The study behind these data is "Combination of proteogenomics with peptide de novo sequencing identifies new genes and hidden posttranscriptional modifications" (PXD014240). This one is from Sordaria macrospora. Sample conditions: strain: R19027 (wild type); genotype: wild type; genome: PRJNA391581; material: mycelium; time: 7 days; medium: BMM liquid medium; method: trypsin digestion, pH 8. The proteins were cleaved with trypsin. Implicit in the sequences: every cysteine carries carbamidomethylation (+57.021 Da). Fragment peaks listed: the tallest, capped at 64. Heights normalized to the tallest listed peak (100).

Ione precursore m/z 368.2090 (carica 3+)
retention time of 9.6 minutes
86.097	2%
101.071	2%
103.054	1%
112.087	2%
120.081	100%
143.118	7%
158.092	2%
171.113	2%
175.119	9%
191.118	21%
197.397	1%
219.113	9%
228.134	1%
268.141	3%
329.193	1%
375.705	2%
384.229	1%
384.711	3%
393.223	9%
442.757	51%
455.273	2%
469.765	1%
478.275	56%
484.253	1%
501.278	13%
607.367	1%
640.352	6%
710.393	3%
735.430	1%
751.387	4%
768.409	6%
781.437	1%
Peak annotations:
120.081: immonium F
478.275: y8²⁺
442.757: y7²⁺
191.118: a2
501.278: y4
219.113: b2
175.119: y1
393.223: y6²⁺
143.118: int. AV-CO
768.409: y6-NH3
640.352: y5-NH3
384.711: y6-NH3²⁺
171.113: int. AV
112.087: immonium R-NH3
101.071: immonium Q
455.273: int. AVQR
158.092: y1-NH3
228.134: int. VQ
329.193: y5²⁺
469.765: y8-NH3²⁺
484.253: y4-NH3
Leading candidate: FAVQRPTQR (99%)
Modified residues: none
Mass error: +0.8 ppm
Intensity explained: 94%
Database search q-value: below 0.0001
Organism: Sordaria macrospora
Residues whose order the peaks leave open: P6-Q8